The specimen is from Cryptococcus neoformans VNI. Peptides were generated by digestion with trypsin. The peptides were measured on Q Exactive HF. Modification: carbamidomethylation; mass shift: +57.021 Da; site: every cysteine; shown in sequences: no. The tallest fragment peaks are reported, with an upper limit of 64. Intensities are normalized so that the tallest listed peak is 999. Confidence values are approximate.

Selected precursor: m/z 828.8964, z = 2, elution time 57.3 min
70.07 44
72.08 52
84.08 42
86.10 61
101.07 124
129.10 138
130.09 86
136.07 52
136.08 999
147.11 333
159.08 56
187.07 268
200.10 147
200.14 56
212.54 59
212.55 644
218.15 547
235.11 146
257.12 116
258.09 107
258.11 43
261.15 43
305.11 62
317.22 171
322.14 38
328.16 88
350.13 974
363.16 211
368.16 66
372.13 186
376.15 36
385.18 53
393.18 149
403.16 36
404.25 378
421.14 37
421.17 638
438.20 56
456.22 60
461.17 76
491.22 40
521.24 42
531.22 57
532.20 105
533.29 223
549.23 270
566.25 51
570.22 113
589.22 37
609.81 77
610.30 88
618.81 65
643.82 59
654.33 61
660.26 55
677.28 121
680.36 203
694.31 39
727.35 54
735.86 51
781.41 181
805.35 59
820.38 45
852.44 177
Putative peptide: GEYAQQQATFESVAK, high, 99%
PTMs: none
Mass error: -0.5 ppm
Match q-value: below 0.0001
Source protein: Glutamate synthase [NADH] (CNAG_04862, J9VXJ9)
Taxon: Cryptococcus neoformans
Neutral mass: 1655.778 Da
Residues the ladder does not order: G1-E2
Assignments: 147.11 = y1; 218.15 = y2; 317.22 = y3; 404.25 = y4; 533.29 = y5; 680.36 = y6; 781.41 = y7; 852.44 = y8; 618.81 = y11^2+; 654.33 = y12^2+; 735.86 = y13^2+; 187.07 = b2; 350.13 = b3; 421.17 = b4; 549.23 = b5; 677.28 = b6; 805.35 = b7; 129.10 = y1-18; 130.09 = y1-17; 200.14 = y2-18; 609.81 = y11-18^2+; 610.30 = y11-17^2+; 727.35 = y13-17^2+; 403.16 = b4-18; 531.22 = b5-18; 532.20 = b5-17; 660.26 = b6-17; 159.08 = a2; 322.14 = a3; 393.18 = a4; 521.24 = a5; 820.38 = parent-17^2+; 200.10 = AQ internal; 235.11 = YA internal; 257.12 = QQ internal; 328.16 = AQQ internal; 363.16 = YAQ internal; 385.18 = QQQ internal; 456.22 = AQQQ internal; 72.08 = imm V; 84.08 = imm K-17; 101.07 = imm Q; 136.08 = imm Y